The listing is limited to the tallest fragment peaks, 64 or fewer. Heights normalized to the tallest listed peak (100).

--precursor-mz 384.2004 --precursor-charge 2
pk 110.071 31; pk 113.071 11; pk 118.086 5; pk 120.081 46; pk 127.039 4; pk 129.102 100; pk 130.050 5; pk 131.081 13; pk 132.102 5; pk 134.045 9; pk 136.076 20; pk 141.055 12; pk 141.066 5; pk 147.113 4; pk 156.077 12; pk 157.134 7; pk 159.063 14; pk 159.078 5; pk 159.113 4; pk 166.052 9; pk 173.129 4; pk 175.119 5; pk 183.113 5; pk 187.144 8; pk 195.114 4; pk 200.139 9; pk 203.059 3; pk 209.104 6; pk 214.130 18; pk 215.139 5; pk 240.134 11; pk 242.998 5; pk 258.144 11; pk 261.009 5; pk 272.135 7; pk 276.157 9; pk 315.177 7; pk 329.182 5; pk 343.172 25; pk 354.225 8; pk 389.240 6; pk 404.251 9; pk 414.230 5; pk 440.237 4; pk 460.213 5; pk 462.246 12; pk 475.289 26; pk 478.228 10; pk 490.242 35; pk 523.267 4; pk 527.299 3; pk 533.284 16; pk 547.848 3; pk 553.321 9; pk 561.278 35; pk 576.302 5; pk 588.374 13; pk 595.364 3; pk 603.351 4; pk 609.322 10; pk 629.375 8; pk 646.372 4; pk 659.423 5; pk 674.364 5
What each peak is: 118.086 y1, 276.157 y3, 609.322 y6, 159.078 b2, 329.182 b4, 258.144 y3-H2O, 141.066 b2-H2O, 131.081 a2, 136.076 imm Y
Candidate: ASGLYASV
Confidence: 0.40
Not ruled out: TGGIYTVG (confidence 0.10)
The fragments do not clearly separate these candidates.
Neutral mass: 766.386 Da
Probable co-eluting peptide: RDAFALAKEK (3+, m/z 383.55): 147.113 y1, 272.135 b2, 343.172 b3, 404.251 y3, 475.289 y4, 490.242 b4, 561.278 b5, 588.374 y5, 674.364 b6

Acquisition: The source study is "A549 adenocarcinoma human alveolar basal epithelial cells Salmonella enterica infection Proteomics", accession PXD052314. The study covers Escherichia coli and Homo sapiens. Conditions of this sample: strain: A549; material: cells. No protease step here; the peptides were measured undigested. Acquisition details: instrument Orbitrap Exploris 480, fragmentation HCD.